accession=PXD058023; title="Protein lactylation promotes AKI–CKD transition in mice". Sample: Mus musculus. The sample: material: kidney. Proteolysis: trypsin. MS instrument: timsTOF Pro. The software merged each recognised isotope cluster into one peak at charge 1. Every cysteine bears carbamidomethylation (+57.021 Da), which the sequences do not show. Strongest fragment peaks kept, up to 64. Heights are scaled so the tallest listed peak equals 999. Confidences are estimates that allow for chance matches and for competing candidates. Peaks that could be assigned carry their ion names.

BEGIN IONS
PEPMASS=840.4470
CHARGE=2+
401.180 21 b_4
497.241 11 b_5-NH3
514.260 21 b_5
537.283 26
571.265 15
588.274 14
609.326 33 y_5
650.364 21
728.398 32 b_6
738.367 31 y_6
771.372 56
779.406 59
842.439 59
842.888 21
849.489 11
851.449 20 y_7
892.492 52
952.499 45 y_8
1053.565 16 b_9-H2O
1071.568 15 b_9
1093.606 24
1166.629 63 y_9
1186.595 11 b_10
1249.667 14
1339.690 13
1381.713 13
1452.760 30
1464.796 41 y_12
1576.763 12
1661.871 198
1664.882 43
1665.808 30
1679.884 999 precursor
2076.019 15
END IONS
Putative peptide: SQGQLK[hydroxyisobutyryl]TLEDSFLK (0.90)
Mods: hydroxyisobutyrylation on K6 | Calculated mass: 1678.8778 Da | Error: +1.0 ppm | Bonds covered: 8 of 13 | Protein match: Zinc fingers and homeoboxes protein 2 (Zhx2, Q8C0C0) | Protein positions: 537-550 | Organism: Mus musculus | Observed mass: 1678.879 Da